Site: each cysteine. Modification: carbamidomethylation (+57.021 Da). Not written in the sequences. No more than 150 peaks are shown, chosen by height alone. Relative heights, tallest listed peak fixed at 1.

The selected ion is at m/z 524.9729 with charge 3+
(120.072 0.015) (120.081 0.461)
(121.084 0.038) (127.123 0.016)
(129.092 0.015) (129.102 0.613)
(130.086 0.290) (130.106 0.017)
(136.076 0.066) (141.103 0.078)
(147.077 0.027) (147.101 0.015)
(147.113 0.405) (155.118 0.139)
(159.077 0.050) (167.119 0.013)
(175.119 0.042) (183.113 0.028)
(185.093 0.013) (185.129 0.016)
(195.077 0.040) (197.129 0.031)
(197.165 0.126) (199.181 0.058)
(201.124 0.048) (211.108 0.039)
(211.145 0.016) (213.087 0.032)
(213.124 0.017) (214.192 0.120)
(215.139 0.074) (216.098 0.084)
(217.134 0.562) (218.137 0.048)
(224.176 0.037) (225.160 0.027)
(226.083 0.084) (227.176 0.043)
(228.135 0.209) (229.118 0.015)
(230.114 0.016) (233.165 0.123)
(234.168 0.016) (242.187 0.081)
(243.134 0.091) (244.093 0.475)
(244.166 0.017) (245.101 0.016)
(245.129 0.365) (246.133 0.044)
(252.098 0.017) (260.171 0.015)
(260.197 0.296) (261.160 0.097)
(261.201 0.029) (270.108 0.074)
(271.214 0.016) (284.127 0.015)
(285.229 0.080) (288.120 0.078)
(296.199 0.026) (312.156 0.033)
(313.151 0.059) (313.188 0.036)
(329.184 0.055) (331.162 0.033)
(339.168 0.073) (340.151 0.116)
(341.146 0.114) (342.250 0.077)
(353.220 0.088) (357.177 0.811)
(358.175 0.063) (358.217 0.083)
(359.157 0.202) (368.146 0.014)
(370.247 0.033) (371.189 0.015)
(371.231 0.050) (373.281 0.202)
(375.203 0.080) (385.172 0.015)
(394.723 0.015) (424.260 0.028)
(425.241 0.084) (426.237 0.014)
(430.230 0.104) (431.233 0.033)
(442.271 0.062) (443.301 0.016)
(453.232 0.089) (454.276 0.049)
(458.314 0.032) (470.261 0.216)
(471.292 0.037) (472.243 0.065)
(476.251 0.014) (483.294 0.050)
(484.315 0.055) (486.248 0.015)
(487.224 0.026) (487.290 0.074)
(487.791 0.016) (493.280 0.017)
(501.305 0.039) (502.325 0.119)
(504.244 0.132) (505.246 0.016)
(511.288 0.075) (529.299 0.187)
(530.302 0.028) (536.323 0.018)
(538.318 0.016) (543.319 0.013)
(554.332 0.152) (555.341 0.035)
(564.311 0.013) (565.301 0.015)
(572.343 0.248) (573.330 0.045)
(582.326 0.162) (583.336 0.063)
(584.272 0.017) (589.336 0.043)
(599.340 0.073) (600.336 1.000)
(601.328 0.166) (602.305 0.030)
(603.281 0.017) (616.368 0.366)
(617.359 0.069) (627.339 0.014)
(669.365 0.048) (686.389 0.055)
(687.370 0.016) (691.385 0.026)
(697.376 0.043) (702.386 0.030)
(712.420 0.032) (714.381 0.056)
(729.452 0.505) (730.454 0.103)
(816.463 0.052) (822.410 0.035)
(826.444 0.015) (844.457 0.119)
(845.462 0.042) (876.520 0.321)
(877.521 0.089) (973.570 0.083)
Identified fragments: 600.336 = b6; 357.177 = int. LNE; 129.102 = y1-H2O; 217.134 = int. PF-CO; 729.452 = y6; 244.093 = int. NE; 120.081 = Imm-F; 147.113 = y1; 616.368 = y5; 245.129 = int. PF; 876.520 = y7; 260.197 = y2; 130.086 = y1-NH3; 572.343 = a6; 470.261 = int. LNEL; 228.135 = int. LN; 373.281 = y3; 359.157 = int. ETGA; 529.299 = b5; 582.326 = b6-H2O; 504.244 = int. FLNE; 233.165 = int. FL-CO; 214.192 = a2; 502.325 = y4; 844.457 = b8; 730.454 = y6 13C; 261.160 = int. FL; 243.134 = int. IE; 877.521 = y7 13C; 353.220 = b3-H2O; 216.098 = int. NE-CO; 226.083 = int. NE-H2O; 973.570 = y8; 242.187 = b2; 375.203 = int. FLN; 288.120 = int. ETG; 511.288 = b5-H2O; 270.108 = int. ETG-H2O; 487.290 = y8^2+; 215.139 = int. IE-CO; 599.340 = y5-NH3; 339.168 = int. LNE-H2O; 199.181 = int. LL-CO; 714.381 = int. PFLNEL; 484.315 = y4-H2O; 816.463 = a8; 371.231 = b3; 159.077 = int. TG; 218.137 = int. PF-CO 13C; 246.133 = int. PF 13C; 227.176 = int. LL; 845.462 = b8 13C; 501.305 = a5; 121.084 = Imm-F 13C; 224.176 = b2-H2O; 712.420 = y6-NH3; 261.201 = y2 13C; 530.302 = b5 13C; 225.160 = b2-NH3; 130.106 = y1-H2O 13C; 487.791 = y8^2+ 13C; 234.168 = int. FL-CO 13C; 505.246 = int. FLNE 13C; 230.114 = int. TGA; 826.444 = b8-H2O
Match: KIETGAPFLNELLK [0.99]
PTMs: none
Elemental formula: C73H121N17O21
Monoisotopic mass: 1571.8923 Da
Matched intensity: 75%
Bonds covered: 11 of 13
Organism: Treponema denticola
Neutral mass: 1571.897 Da
Residues the ladder does not order: K1-I2, T4-G5

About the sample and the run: The sample was taken from Treponema denticola ATCC 35405. Experimental condition: strain: ATCC 35405. Enzyme: trypsin. MS instrument: Q Exactive | fragmentation: HCD.